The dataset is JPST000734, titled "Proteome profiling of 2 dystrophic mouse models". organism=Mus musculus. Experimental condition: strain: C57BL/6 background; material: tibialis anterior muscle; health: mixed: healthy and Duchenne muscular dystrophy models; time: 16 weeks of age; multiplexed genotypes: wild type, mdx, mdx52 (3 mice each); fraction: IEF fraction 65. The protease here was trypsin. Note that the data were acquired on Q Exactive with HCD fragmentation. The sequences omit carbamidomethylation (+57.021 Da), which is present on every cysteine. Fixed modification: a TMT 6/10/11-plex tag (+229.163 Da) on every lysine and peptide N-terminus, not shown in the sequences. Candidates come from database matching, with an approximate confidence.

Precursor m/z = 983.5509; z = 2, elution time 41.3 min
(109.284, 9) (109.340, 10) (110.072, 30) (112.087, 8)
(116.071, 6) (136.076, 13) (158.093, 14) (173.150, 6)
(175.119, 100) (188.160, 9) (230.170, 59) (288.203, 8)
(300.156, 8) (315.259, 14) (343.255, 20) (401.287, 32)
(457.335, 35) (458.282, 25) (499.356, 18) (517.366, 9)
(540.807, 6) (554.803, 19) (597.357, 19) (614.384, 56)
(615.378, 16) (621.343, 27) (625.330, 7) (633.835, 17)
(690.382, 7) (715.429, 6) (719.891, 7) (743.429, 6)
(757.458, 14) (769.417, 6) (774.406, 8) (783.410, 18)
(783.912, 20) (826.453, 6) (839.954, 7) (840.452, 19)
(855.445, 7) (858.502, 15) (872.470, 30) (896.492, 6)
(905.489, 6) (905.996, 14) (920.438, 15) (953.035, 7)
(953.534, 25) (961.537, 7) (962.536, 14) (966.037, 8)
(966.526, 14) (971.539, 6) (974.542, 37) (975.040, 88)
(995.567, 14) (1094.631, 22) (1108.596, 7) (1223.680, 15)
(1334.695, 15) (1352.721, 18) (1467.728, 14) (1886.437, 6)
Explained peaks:
y1: 175.119
y2: 288.203
y3: 401.287
y7: 757.458
y8: 858.502
y9: 995.567
y10: 1094.631
y11: 1223.680
y12: 1352.721
b1: 343.255
b2: 499.356
b3: 614.384
b4: 743.429
b5: 872.470
b6: 971.539
b7: 1108.596
b7++: 554.803
b9++: 633.835
b10++: 690.382
b12++: 783.410
b13++: 839.954
b14++: 896.492
y1-NH3: 158.093
y12-H2O: 1334.695
b3-NH3: 597.357
b5-NH3: 855.445
b6-H2O: 953.534
b9-NH3++: 625.330
b12-H2O++: 774.406
a1: 315.259
a4: 715.429
precursor-H2O++: 974.542
precursor-NH3++: 975.040
LGE internal: 300.156
H immonium: 110.072
R-NH3 immonium: 112.087
tag ion: 230.170
b12++ isotope: 783.912
Peptide matches:
  LRDEEVHTGLGELLR	confident
Elemental formula: C82[13C]4H145N24[15N]O27
Theoretical neutral mass: 1965.0846 Da
Precursor mass error: +1.3 ppm
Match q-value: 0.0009